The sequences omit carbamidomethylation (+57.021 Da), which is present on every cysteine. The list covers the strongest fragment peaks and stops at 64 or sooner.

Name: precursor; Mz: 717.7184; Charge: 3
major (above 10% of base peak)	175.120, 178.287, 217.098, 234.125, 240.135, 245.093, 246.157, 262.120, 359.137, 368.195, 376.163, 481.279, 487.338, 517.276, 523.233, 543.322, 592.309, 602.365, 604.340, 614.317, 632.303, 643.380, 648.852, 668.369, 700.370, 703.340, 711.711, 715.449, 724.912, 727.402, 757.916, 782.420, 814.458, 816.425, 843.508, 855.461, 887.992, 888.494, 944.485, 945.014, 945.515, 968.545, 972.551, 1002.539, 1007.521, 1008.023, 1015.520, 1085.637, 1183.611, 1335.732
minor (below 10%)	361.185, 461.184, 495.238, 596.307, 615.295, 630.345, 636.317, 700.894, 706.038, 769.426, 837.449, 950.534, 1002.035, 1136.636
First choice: TGGLADVIGALPAAQIADGVDAR
Estimated confidence: near certain, 99%
Other contenders: nothing close
PTMs: none | Elemental formula: C92H155N27O32 | Theoretical neutral mass: 2150.1331 Da | Error: +0.1 ppm | Explained intensity: 38% | Backbone bonds with an ion: 13 of 22 | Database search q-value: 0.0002 | Protein's organism: Escherichia coli | Measured neutral mass: 2150.133 Da | Order not shown by the fragments: T1-V7, G9-A10, P12-A13, G19-V20
What each peak is:
- y1, 175.120
- int. PAA, 240.135
- y2, 246.157
- y3, 361.185
- int. PAAQ, 368.195
- int. PAAQI, 481.279
- y5, 517.276
- y12 2+, 592.309
- b7-H2O, 596.307
- b7, 614.317
- y6, 632.303
- y13 2+, 648.852
- y7, 703.340
- b8, 727.402
- y16 2+, 769.426
- y8, 816.425
- b10-H2O, 837.449
- b10, 855.461
- y9, 944.485
- b11-H2O, 950.534
- b11, 968.545
- y10, 1015.520
- b13, 1136.636
- y12, 1183.611
- b15, 1335.732
Apparently also in the isolation window: FNNFINDSLLEGAIDALKR (3+), giving b2 262.120, b3 376.163, y4 487.338, b4 523.233, y5 602.365, b5 636.317, y6 715.449, y8 843.508, y9 972.551, y10 1085.637

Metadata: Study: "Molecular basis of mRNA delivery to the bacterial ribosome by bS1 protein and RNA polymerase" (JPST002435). Organism: Escherichia coli. Proteins were cut into peptides with trypsin. The mass spectrometer used was Orbitrap Fusion Lumos, with HCD as the fragmentation method.